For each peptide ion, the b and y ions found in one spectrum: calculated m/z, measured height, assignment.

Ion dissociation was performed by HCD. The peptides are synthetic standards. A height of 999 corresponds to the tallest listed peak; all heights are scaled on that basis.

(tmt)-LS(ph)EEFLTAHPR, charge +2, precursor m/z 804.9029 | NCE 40
175.119 400 y1
272.172 999 y2
343.254 539 b1
409.231 210 y3
480.268 190 y4
510.253 30 b2
581.315 170 y5
694.399 100 y6
768.338 40 b4
841.468 250 y7
915.406 80 b5
970.510 180 y8
1099.553 150 y9

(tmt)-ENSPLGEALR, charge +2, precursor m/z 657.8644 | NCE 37
175.119 729 y1
288.203 60 y2
359.213 170 b1
359.240 200 y3
473.256 260 b2
488.283 20 y4
545.304 110 y5
560.288 539 b3
657.341 40 b4
755.441 350 y7
770.425 360 b5
827.446 390 b6
842.473 210 y8
956.489 999 b7
1027.526 420 b8
1140.610 240 b9

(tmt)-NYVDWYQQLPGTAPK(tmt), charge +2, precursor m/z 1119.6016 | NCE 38
344.213 300 b1
376.276 160 y1
473.328 999 y2
507.276 310 b2
544.366 150 y3
606.345 170 b3
645.413 40 y4
702.435 40 y5
721.372 639 b4
799.488 430 y6
907.451 150 b5
912.572 40 y7
1070.514 80 b6
1198.573 70 b7
1326.632 50 b8
1439.716 20 b9

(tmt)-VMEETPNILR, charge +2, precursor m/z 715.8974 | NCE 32
175.119 909 y1
288.203 70 y2
329.239 709 b1
401.287 60 y3
460.279 290 b2
589.322 300 b3
612.383 250 y5
713.430 519 y6
718.364 500 b4
819.412 779 b5
842.473 320 y7
971.516 330 y8
1030.508 599 b7
1102.556 999 y9
1143.592 280 b8
1256.676 340 b9

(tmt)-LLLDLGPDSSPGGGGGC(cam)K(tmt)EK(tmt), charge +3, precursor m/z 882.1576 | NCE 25
343.254 200 b1
376.276 150 y1
431.792 30 y3^2
456.338 170 b2
505.318 30 y2
511.807 30 y4^2
540.318 30 y5^2
568.829 80 y6^2
569.422 220 b3
597.339 60 y7^2
625.850 50 y8^2
684.449 749 b4
702.887 689 y10^2
746.403 130 y11^2
789.919 959 y12^2
797.533 370 b5
847.433 40 y13^2
854.555 330 b6
895.959 370 y14^2
924.470 629 y15^2
981.012 999 y16^2
1038.525 260 y17^2
1066.635 420 b8
1095.067 180 y18^2
1136.650 40 y6
1151.609 240 y19^2
1153.667 60 b9
1240.699 210 b10
1404.767 130 y10

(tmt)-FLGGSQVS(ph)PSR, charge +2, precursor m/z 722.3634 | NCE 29
175.119 430 y1
359.204 999 y3
377.239 400 b1
490.323 260 b2
526.202 50 y4
547.344 70 b3
604.366 70 b4
691.398 140 b5
819.456 170 b6
918.525 100 b7
1067.488 40 y10
1085.523 40 b8

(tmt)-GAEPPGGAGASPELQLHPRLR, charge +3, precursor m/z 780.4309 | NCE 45
175.119 250 y1
271.182 50 y4^2
287.192 190 b1
288.203 80 y2
339.712 30 y5^2
358.229 390 b2
460.283 60 y7^2
487.271 999 b3
516.825 30 y8^2
541.357 140 y4
584.324 280 b4
629.873 30 y10^2
673.389 30 y11^2
678.416 50 y5
737.418 20 y13^2
738.398 70 b6
791.500 30 y6
795.420 220 b7
829.958 20 y16^2
866.457 60 b8
878.484 40 y17^2
919.558 30 y7
923.478 110 b9
927.011 30 y18^2
948.494 10 b18^2
994.516 60 b10
1032.642 30 y8
1081.548 50 b11
1258.738 50 y10
1307.643 10 b13
1345.770 20 y11

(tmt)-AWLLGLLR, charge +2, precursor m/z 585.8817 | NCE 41
175.119 879 y1
288.203 70 y2
301.207 450 b1
401.287 30 y3
458.309 120 y4
487.287 480 b2
571.393 140 y5
600.371 679 b3
684.477 170 y6
713.455 290 b4
770.476 999 b5
870.556 280 y7
883.560 250 b6

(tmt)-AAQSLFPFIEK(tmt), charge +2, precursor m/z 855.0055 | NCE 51
301.207 999 b1
372.244 779 b2
376.276 230 y1
500.303 939 b3
505.318 120 y2
587.335 759 b4
618.402 50 y3
700.419 150 b5
765.471 20 y4
847.488 40 b6
862.524 40 y5

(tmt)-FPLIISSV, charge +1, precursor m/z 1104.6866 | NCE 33
205.118 30 y2
292.150 30 y3
377.239 929 b1
405.234 20 y4
474.291 140 b2
518.318 20 y5
587.375 699 b3
700.460 999 b4
728.455 180 y7
813.544 529 b5
900.576 200 b6
987.608 70 b7

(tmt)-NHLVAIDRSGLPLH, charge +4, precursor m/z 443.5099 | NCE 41
156.077 999 y1
241.140 170 b2^2
269.161 40 y2
297.682 70 b3^2
344.213 649 b1
347.216 30 b4^2
366.214 60 y3
382.734 30 b5^2
481.272 659 b2
594.356 40 b3
646.867 50 b10^2
693.424 10 b4
703.409 20 b11^2
714.410 30 y13^2

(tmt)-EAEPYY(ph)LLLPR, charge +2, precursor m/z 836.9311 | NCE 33
175.119 190 y1
272.172 999 y2
359.213 350 b1
385.256 160 y3
430.250 250 b2
498.340 50 y4
557.788 20 y8^2
559.292 799 b3
611.424 30 y5
656.345 20 b4
819.409 90 b5
854.454 20 y6
1017.517 20 y7
1062.438 100 b6
1114.570 410 y8
1175.522 120 b7
1243.612 50 y9
1288.606 160 b8
1314.649 120 y10
1401.690 210 b9

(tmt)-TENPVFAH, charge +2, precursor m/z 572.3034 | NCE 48
156.077 569 y1
227.114 80 y2
331.218 100 b1
374.182 10 y3
460.260 360 b2
574.303 999 b3
671.356 170 b4
770.425 60 b5